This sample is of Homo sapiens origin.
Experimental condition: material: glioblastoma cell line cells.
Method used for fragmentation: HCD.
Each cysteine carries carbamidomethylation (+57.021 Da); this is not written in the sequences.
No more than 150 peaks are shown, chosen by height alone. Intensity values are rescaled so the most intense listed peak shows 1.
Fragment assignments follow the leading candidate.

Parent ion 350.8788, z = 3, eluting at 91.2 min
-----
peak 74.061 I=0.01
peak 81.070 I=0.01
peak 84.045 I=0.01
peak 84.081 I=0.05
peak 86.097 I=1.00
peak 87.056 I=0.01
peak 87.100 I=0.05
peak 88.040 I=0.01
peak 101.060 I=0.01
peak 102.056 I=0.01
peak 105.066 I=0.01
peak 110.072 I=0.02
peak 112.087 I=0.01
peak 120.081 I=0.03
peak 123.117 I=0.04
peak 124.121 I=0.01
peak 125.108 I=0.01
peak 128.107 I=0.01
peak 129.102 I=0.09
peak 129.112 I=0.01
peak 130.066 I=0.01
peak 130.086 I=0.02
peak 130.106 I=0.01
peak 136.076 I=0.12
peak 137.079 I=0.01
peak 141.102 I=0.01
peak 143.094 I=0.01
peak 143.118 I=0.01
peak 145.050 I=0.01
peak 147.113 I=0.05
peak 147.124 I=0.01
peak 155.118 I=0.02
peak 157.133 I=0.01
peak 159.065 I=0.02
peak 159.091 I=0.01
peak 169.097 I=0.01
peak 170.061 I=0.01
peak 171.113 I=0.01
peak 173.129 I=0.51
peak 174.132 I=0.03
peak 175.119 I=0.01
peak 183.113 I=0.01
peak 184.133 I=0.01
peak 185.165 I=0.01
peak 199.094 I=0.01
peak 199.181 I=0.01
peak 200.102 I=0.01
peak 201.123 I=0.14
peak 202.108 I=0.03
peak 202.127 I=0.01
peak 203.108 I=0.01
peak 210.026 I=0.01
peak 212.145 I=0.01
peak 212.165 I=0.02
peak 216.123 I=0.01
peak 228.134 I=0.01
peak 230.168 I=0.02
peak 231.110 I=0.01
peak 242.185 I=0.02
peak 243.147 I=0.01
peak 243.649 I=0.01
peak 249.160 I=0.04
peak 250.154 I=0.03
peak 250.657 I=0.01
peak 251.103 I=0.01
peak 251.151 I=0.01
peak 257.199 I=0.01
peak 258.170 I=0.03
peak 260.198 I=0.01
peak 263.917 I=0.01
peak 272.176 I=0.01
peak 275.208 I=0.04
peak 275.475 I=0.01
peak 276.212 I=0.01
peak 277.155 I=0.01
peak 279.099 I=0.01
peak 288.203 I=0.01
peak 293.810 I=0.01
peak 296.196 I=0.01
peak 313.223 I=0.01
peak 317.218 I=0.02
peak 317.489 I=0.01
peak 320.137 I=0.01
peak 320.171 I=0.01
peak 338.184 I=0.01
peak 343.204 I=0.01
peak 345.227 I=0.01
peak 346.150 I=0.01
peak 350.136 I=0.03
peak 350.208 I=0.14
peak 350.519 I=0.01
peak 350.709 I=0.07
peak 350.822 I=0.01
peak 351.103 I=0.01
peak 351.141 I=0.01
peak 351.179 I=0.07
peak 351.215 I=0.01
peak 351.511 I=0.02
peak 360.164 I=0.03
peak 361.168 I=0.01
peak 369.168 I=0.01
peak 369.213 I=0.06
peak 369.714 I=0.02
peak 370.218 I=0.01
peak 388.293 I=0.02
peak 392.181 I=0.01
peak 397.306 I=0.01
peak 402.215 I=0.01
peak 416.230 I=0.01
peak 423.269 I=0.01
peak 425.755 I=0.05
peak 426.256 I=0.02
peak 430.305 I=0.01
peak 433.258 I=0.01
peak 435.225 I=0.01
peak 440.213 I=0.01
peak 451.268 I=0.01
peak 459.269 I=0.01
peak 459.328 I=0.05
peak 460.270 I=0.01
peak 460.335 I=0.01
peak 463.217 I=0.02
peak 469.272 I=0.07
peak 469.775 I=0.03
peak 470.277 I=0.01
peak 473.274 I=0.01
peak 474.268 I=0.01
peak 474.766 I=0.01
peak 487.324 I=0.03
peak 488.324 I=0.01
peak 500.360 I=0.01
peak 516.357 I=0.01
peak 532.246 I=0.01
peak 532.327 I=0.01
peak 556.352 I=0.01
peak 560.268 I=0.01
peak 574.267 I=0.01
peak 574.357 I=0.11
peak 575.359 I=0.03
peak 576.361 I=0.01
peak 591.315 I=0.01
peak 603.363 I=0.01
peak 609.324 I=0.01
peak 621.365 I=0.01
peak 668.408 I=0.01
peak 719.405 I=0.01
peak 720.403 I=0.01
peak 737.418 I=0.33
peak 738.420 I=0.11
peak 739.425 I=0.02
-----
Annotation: y1(2+) = 74.061, immonium K-17 = 84.081, immonium L/I = 86.097, immonium L/I M+1 = 87.100, y1-18 = 129.102, y1-17 = 130.086, immonium Y = 136.076, immonium Y M+1 = 137.079, y1 = 147.113, a2 = 173.129, a2 M+1 = 174.132, b2-18 = 183.113, b2 = 201.123, b2 M+1 = 202.127, y4(2+) = 230.168, LK internal = 242.185, IY-28 internal = 249.160, YN(+0.98)-28 internal = 251.103, y2-18 = 257.199, y2 = 275.208, y2 M+1 = 276.212, IY internal = 277.155, YN(+0.98) internal = 279.099, b3-18 = 296.196, ALK internal = 313.223, YN(+0.98)A internal = 350.136, y6(2+) = 369.213, y6(2+) M+1 = 369.714, y6(2+) M+2 = 370.218, y3 = 388.293, IYN(+0.98) internal = 392.181, y7(2+) = 425.755, y7(2+) M+1 = 426.256, y4 = 459.328, y4 M+1 = 460.335, IYN(+0.98)A internal = 463.217, y8(2+) = 469.272, y8(2+) M+1 = 469.775, y8(2+) M+2 = 470.277, y5 = 574.357, y5 M+1 = 575.359, y5 M+2 = 576.361, y6 = 737.418, y6 M+1 = 738.420, y6 M+2 = 739.425
ID: LSIYN(+0.98)ALKK
Conf.: 99%
Modified residues: deamidation on N5 | Precursor mass error: +2.4 ppm | Matched intensity: 74% | Source protein: Plectin (PLEC, Q15149) | Position in protein: 3175-3183 | Protein's organism: Homo sapiens | Measured neutral mass: 1049.615 Da